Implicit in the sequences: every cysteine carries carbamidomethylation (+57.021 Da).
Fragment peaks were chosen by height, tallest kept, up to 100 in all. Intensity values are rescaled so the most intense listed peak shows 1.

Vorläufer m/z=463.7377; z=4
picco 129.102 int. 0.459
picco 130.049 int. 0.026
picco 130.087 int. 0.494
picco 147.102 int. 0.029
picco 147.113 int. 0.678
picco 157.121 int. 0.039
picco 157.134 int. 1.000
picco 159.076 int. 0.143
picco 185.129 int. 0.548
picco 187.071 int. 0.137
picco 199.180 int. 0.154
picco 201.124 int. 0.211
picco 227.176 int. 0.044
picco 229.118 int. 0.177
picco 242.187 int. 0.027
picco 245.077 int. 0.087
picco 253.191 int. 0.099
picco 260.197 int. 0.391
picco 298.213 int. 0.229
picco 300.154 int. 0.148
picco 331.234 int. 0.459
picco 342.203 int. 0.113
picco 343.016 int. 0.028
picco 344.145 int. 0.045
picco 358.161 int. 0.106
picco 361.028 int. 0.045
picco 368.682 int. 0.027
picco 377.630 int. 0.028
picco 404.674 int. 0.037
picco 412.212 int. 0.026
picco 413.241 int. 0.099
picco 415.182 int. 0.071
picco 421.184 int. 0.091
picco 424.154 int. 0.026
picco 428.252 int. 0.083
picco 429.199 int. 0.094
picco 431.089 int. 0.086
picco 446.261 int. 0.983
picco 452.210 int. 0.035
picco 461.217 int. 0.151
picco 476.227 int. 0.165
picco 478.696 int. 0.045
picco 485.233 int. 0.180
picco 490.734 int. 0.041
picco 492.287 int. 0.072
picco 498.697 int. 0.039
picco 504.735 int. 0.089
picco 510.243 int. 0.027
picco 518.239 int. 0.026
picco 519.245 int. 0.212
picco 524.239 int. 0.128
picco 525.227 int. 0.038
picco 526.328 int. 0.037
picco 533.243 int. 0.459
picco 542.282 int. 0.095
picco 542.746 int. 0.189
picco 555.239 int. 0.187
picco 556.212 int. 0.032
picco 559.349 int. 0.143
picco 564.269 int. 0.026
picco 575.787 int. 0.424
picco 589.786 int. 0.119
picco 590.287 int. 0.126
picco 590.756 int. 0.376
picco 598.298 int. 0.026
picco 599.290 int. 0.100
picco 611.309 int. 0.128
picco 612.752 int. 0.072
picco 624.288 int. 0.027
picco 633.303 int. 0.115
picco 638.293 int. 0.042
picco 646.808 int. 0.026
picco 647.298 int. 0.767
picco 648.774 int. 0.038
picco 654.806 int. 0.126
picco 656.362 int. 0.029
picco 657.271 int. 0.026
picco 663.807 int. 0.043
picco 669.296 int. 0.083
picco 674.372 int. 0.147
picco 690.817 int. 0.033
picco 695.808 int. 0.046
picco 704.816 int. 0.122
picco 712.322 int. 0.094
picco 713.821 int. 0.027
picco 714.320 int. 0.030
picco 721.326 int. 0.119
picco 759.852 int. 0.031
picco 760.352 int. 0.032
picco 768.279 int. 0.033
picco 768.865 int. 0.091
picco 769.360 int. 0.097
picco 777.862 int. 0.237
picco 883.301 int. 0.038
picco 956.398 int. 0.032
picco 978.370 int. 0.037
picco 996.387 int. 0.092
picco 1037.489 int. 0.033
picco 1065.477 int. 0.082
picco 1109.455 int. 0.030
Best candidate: IAILDEIDSGLDIDALK + a calcium ion in place of two protons (+37.947 Da) (site open) (0.90)
Organism: Bacillus subtilis
Peak assignments: a2 at 157.134; y4 at 446.261; y1 at 147.113; b2 at 185.129; y1-NH3 at 130.087; y3 at 331.234; y1-H2O at 129.102; y2 at 260.197; y14^2 at 777.862; b3 at 298.213; LD-CO internal at 201.124; y10^2 at 542.746; LD internal at 229.118; IL-CO internal at 199.180; IDA internal at 300.154; y6 at 674.372; DA-CO internal at 159.076; y5 at 559.349; DA internal at 187.071; y11-H2O^2 at 590.287; y12-H2O^2 at 654.806; y13^2 at 721.326; ILD internal at 342.203; LDE internal at 358.161; y11^2 at 599.290; AILD internal at 413.241; y14-H2O^2 isotope at 769.360; y13-H2O^2 at 712.322; y14-H2O^2 at 768.865; DE internal at 245.077; y4-H2O at 428.252; b10 at 1065.477; DIDA internal at 415.182; DID internal at 344.145; IL internal at 227.176; y12^2 at 663.807; b5 at 526.328; a10 at 1037.489; y6-H2O at 656.362; y2-H2O at 242.187

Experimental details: The study covers Escherichia coli and Bacillus subtilis subsp. subtilis 6051-HGW. Benchmark for protein-based stable isotope probing: Escherichia coli and Bacillus subtilis pure cultures were grown to saturation labeling with glucose in which 0 to 10% was replaced by single-carbon labeled 13C2 glucose (eight levels, triplicate cultures). Proteomes were measured to test algorithms estimating 13C content of peptides. Cell pellets lysed in SDS/DTT buffer at 95 °C, FASP tryptic digestion; 400-800 ng peptides on C18 precolumn and 50 cm PepMap C18 column, 140 min gradient, Q Exactive Plus, MS1 resolution 70,000, data-dependent MS/MS. Conditions of this sample: strain: ATCC 6051; material: cells; medium: Bacillus minimal medium with glucose; treatment: glucose-2-13C labeling; dose: 0% 13C2 glucose (natural abundance). Protein digestion was performed with trypsin. For these measurements the instrument was Q Exactive Plus and fragmentation was done by HCD.